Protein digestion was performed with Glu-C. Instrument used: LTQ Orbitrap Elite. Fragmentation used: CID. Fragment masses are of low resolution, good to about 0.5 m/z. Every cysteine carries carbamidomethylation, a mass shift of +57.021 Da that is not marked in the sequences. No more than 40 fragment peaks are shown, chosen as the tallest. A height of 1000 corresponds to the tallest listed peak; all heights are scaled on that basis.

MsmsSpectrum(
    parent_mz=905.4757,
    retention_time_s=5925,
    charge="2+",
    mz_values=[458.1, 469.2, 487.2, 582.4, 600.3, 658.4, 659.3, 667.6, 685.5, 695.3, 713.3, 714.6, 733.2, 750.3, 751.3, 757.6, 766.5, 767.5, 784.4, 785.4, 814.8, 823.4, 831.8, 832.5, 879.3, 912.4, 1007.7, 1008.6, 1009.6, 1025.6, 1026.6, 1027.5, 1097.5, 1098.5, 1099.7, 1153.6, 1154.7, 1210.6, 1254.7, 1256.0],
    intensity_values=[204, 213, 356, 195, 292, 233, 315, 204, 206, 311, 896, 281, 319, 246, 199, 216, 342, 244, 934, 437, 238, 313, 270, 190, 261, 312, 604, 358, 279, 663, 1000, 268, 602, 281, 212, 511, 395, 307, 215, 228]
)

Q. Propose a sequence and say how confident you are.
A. KGVSDLLAKIQTNMYE
Posterior probability: 0.99
Also possible: none found

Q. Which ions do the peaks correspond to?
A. 1026.6 -> y8, 784.4 -> b8, 713.3 -> b7, 1025.6 -> b10, 1097.5 -> y9, 1153.6 -> b11, 785.4 -> b8 M+1, 1154.7 -> b11 M+1, 487.2 -> b5, 912.4 -> b9, 695.3 -> b7-H2O, 1210.6 -> y10, 600.3 -> b6, 1098.5 -> y9 M+1, 1027.5 -> y8 M+1, 1254.7 -> b12, 469.2 -> b5-H2O, 582.4 -> b6-H2O